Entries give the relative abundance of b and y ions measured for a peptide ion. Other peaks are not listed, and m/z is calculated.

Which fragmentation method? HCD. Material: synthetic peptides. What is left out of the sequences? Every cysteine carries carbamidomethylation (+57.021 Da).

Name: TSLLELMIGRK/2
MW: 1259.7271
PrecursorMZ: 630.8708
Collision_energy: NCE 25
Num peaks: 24
147.113 10 y1
189.087 20 b2
302.171 60 b3
303.214 8 y2
359.226 1 y6++
360.235 48 y3
415.255 28 b4
423.747 5 y7++
473.319 44 y4
480.289 32 y8++
536.831 81 y9++
544.298 28 b5
557.818 15 b10++
580.347 28 y10++
604.360 78 y5
657.382 21 b6
717.444 83 y6
788.422 13 b7
846.487 100 y7
901.506 5 b8
959.571 47 y8
1072.655 12 y9
1114.629 9 b10
1159.687 2 y10

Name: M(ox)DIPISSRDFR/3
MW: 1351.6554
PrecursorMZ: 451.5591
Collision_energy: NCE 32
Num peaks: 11
175.119 8 y1
263.070 15 b2
322.187 72 y2
376.154 7 b3
384.193 7 y6++
437.214 1 y3
440.735 8 y7++
489.262 100 y8++
545.804 12 y9++
603.317 7 y10++
767.379 2 y6

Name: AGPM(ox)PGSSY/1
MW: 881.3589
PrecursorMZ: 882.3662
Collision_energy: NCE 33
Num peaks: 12
182.081 2 y1
226.119 17 b3
356.145 3 y3
373.154 25 b4
470.207 2 b5
510.219 100 y5
527.228 3 b6
614.260 4 b7
657.255 2 y6
701.292 3 b8
754.308 11 y7
811.329 2 y8

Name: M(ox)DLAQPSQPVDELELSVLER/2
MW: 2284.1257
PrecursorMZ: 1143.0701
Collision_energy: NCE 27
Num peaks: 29
175.119 4 y1
263.070 21 b2
304.162 3 y2
376.154 51 b3
417.246 9 y3
447.191 34 b4
516.314 3 y4
575.249 34 b5
603.346 11 y5
672.302 2 b6
699.877 3 y12++
716.430 8 y6
759.334 3 b7
845.473 7 y7
855.949 22 y15++
887.393 9 b8
919.978 5 y16++
955.497 2 y17++
958.557 6 y8
1083.514 1 b10
1087.599 9 y9
1202.626 9 y10
1301.695 2 y11
1398.747 64 y12
1526.806 5 y13
1613.838 6 y14
1710.891 100 y15
1838.949 4 y16
1909.987 5 y17

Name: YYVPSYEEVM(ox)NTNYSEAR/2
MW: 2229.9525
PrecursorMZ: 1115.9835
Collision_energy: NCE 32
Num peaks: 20
175.119 9 y1
246.156 21 y2
327.134 100 b2
375.199 7 y3
426.202 6 b3
462.231 21 y4
625.294 13 y5
739.337 20 y6
840.385 19 y7
903.386 39 y15++
952.920 5 y16++
954.428 33 y8
1101.463 38 y9
1200.531 19 y10
1329.574 21 y11
1458.617 15 y12
1621.680 6 y13
1708.712 6 y14
1805.765 22 y15
1904.833 2 y16

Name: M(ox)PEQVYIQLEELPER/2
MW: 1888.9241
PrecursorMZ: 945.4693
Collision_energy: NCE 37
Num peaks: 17
175.119 26 y1
245.095 22 b2
374.138 23 b3
401.214 35 y3
502.197 14 b4
514.298 41 y4
601.265 5 b5
643.341 24 y5
764.328 3 b6
772.384 19 y6
885.468 27 y7
1013.526 43 y8
1126.610 56 y9
1289.674 100 y10
1388.742 38 y11
1516.801 29 y12
1645.843 10 y13

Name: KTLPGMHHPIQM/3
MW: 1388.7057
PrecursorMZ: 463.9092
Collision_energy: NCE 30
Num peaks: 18
150.058 69 y1
230.150 5 b2
278.117 27 y2
343.234 16 b3
383.207 2 b7++
451.737 72 b8++
488.254 6 y4
497.308 5 b5
500.263 38 b9++
524.247 12 y9++
556.805 100 b10++
580.789 3 y10++
620.835 28 b11++
628.349 2 b6
762.372 2 y6
765.408 25 b7
902.466 20 b8
1047.486 2 y9

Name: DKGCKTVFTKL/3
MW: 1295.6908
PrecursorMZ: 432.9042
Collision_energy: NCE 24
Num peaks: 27
132.102 22 y1
244.129 12 b2
254.660 2 y4++
260.197 13 y2
295.142 8 b5++
301.151 1 b3
304.194 7 y5++
345.666 21 b6++
354.718 6 y6++
361.245 13 y3
395.200 26 b7++
418.766 2 y7++
461.181 10 b4
468.734 3 b8++
498.781 5 y8++
508.313 68 y4
519.258 7 b9++
527.292 100 y9++
583.305 33 b10++
589.276 32 b5
591.339 2 y10++
607.381 26 y5
690.324 4 b6
708.429 9 y6
789.392 3 b7
936.461 1 b8
1037.508 5 b9

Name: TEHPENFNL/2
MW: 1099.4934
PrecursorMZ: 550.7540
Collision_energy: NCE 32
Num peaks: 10
132.102 31 y1
231.098 4 b2
246.145 13 y2
354.651 8 b6++
368.156 59 b3
428.185 5 b7++
594.252 20 b5
708.295 100 b6
855.363 51 b7
969.406 22 b8

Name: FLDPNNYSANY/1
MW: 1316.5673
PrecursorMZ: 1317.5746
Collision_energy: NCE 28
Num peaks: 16
261.160 3 b2
296.124 8 y2
367.161 3 y3
376.187 20 b3
454.193 6 y4
587.282 14 b5
617.257 9 y5
701.325 43 b6
731.299 11 y6
845.342 3 y7
864.389 98 b7
942.395 100 y8
951.421 32 b8
1022.458 34 b9
1057.422 14 y9
1136.501 14 b10